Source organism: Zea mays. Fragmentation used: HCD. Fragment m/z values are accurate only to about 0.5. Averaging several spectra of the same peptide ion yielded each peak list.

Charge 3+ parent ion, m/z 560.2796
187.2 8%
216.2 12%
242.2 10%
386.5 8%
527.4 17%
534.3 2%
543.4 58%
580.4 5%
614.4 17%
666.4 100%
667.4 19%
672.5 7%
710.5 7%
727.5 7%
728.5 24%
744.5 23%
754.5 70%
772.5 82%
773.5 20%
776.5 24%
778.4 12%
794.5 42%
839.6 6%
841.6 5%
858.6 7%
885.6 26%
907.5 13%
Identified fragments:
y6: 666.4
y7 +Q: 794.5
y8 +L: 907.5
b4: 527.4
b5 +S: 614.4
b7 +GT: 772.5
b8 +L: 885.6
y2-18: 216.2
b7-18: 754.5
a3: 386.5
a7: 744.5
y6 13C: 667.4
b7 13C: 773.5
Matches:
* QRELSGTLQSETDSK	highly likely
PTMs: none | Elemental formula: C67H115N21O29 | Calculated mass: 1677.8170 Da | Explained intensity: 71% | Cleavages seen: 5 of 14